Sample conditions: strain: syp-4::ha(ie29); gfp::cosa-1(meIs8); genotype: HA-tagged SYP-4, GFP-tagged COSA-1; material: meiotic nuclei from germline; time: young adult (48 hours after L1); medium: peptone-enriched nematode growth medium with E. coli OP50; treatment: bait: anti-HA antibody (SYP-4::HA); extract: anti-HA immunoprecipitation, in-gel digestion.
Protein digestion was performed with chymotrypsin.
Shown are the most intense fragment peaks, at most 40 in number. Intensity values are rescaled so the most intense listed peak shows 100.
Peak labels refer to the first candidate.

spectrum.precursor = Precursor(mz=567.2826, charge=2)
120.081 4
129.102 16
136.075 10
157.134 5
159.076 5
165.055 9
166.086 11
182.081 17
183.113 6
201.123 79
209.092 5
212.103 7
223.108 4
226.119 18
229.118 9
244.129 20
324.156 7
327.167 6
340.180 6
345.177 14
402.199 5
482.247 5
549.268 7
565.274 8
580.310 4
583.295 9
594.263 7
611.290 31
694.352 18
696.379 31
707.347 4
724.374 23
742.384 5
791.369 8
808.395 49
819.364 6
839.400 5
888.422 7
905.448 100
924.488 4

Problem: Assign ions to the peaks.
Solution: 182.081: y1+ +Y, 580.310: y4+ +REL, 694.352: y5+ +N, 808.395: y6+ +N, 905.448: y7+ +P, 229.118: b2+ +DL, 839.400: b7+, 791.369: y6-NH3+, 888.422: y7-NH3+, 201.123: a2+, 212.103: PN internal, 482.247: PNNR internal, 611.290: PNNRE internal, 724.374: PNNREL internal, 136.075: Imm-Y

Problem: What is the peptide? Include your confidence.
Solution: DLPNNRELY
Probability: 99%

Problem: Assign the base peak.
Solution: m/z 905.448 corresponds to y7+, i.e. the last 7 residues (PNNRELY), charge 1+.

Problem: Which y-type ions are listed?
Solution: y1, y4, y5, y6 and y7.